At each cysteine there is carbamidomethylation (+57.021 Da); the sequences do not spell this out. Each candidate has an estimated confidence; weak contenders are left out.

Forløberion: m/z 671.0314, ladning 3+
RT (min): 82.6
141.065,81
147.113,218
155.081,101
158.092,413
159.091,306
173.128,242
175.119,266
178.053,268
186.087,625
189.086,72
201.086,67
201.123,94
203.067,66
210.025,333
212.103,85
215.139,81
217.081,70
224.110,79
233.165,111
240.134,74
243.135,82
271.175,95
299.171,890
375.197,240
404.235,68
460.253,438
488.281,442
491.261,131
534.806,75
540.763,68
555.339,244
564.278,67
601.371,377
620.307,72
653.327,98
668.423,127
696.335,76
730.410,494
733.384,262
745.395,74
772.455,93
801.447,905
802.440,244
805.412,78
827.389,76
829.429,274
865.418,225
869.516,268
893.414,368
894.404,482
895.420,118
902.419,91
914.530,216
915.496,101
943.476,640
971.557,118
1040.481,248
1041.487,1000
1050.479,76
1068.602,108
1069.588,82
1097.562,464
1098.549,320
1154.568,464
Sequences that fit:
1. RWLVLCN(deam)PGLAEIIAER 90%
Modified residues: deamidation on N7
Chemical formula: C90H147N25O25S
Monoisotopic mass: 2010.0721 Da
Share of listed intensity explained: 36%
Bonds covered: 11 of 16
Source protein: Glycogen phosphorylase, muscle form (PYGM, P00489)
Precursor neutral mass: 2010.072 Da
Stretches of unproven order: R1-V4, C6-N7, A15-E16
Matched peaks: 801.447 (y7) | 943.476 (b7) | 730.410 (y6) | 1097.562 (b9) | 488.281 (y4) | 158.092 (y1-17) | 601.371 (y5) | 159.091 (imm W) | 175.119 (y1) | 555.339 (b4) | 375.197 (y3) | 914.530 (y8) | 668.423 (b5) | 971.557 (y9) | 1068.602 (y10) | 534.806 (y10^2) | 540.763 (b9-17^2)

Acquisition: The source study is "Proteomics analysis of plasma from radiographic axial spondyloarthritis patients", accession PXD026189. In terms of species, the sample is from Homo sapiens. Conditions of this sample: material: depleted plasma; treatment: adalimumab; clinical group: axial spondyloarthritis, non-responder. Peptides were produced with trypsin as the protease. Spectrometer: Q Exactive HF.